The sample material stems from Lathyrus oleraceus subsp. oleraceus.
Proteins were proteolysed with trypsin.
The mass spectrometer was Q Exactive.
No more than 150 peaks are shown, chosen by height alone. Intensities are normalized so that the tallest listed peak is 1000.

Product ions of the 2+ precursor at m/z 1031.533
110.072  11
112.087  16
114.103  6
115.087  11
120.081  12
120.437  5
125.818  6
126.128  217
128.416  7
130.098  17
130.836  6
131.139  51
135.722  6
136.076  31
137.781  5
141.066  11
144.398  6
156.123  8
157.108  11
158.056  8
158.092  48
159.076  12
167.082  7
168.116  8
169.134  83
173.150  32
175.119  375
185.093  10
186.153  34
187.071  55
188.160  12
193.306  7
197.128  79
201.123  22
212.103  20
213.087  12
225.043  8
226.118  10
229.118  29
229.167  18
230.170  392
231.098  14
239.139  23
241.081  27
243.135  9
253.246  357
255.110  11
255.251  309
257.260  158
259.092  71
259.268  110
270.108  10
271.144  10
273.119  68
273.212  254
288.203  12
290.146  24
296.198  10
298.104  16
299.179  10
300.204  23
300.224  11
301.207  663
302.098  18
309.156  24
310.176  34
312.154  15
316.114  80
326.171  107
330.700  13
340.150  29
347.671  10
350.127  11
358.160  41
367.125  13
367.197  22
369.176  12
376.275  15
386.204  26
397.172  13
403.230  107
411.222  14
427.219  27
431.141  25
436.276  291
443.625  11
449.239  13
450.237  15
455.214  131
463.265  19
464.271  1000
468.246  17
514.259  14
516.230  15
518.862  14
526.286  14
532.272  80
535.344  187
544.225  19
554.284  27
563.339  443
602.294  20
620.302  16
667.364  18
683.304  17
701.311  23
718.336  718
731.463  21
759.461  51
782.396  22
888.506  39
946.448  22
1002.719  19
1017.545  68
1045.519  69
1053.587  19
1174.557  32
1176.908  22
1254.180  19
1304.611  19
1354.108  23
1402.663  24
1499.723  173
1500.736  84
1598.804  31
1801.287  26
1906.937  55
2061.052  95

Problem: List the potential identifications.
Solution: (tmt)-AYVPVEEVLDGEEIDR - 99%

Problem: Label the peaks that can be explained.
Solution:
112.087,imm. R-17
126.128,reporter ion
131.139,reporter ion
136.076,imm. Y
157.108,y1-18
158.092,y1-17
159.076,internal-GE-28
169.134,internal-VP-28
175.119,y1
187.071,internal-GE
197.128,internal-VP
201.123,internal-VE-28
229.118,internal-VE
230.170,intact tag
231.098,internal-EE-28
241.081,internal-EE-18
243.135,internal-EI
259.092,internal-EE
273.119,y2-17
273.212,a1
290.146,y2
296.198,internal-VPV
298.104,internal-GEE-18
301.207,b1
302.098,internal-DGE
316.114,internal-GEE
326.171,internal-PVE
340.150,internal-VEE-18
358.160,internal-VEE
386.204,y3-17
403.230,y3
431.141,internal-DGEE
436.276,a2
455.214,internal-PVEE
464.271,b2
514.259,y4-18
532.272,y4
535.344,a3
554.284,internal-PVEEV
563.339,b3
667.364,internal-PVEEVL
701.311,y6-17
718.336,y6
731.463,a5
759.461,b5
888.506,b6
946.448,y8
1017.545,b7
1045.519,y9
1174.557,y10
1402.663,y12
1499.723,y13
1500.736,y13 isotope
1598.804,y14

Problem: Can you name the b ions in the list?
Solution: b1, b2, b3, b5, b6 and b7.

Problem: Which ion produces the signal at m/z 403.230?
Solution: Peak at m/z 403.230, assigned y3: the last 3 residues (IDR), charge 1+.